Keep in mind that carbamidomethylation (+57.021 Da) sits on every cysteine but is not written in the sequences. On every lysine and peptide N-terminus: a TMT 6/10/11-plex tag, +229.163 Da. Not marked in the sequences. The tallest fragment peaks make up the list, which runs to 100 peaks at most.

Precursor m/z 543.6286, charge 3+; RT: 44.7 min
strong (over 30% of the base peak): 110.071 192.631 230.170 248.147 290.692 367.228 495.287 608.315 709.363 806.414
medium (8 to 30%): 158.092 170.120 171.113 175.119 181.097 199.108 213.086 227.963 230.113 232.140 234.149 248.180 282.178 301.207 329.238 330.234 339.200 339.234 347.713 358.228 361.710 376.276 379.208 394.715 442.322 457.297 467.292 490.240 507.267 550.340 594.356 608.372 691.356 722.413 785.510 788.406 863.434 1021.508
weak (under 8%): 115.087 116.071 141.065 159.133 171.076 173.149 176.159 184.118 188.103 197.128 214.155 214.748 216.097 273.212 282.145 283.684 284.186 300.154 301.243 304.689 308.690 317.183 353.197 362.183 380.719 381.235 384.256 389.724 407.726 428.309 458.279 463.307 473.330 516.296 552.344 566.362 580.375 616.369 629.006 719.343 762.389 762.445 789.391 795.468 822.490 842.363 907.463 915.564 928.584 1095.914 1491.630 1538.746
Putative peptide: HQLNTPTTQFGR (99%)
Modified residues: only the fixed ones
Formula: C68[13C]4H114N21[15N]O21
Error: +0.4 ppm
Share of listed intensity explained: 62%
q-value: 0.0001
Source protein: Origin recognition complex subunit 3 (Orc3, Q9Y1B4)
Order not fixed by the main ion series: none
Matched peaks:
imm. H 110.071
y1-NH3 158.092
internal TP-CO 171.113
y1 175.119
internal TP-H2O 181.097
b1++ 184.118
internal NT-CO 188.103
internal TP 199.108
internal NT 216.097
internal TQ 230.113
cleaved tag 230.170
y2 232.140
b2++ 248.147
internal TPT-H2O 282.145
internal TPT 300.154
b3++ 304.689
a1 339.234
b4-NH3++ 353.197
b4++ 361.710
y3-NH3 362.183
b1 367.228
y3 379.208
a2 467.292
y4-NH3 490.240
b2 495.287
y4 507.267
a3 580.375
y5 608.315
b3 608.372
y6-H2O 691.356
y6 709.363
b4 722.413
y7-H2O 788.406
y7-NH3 789.391
y7 806.414
y8 907.463
y9 1021.508

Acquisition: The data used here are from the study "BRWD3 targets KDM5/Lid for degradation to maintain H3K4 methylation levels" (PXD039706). Species sampled: Drosophila melanogaster. The sample: material: embryos; time: 18-24 h after egg laying; extract: anti-HA immunoprecipitation; mixed conditions: BRWD3-HA IP and Oregon-R control IP, 3 replicates each. Peptides were produced with trypsin as the protease. MS instrument: Orbitrap Fusion | fragmentation: HCD.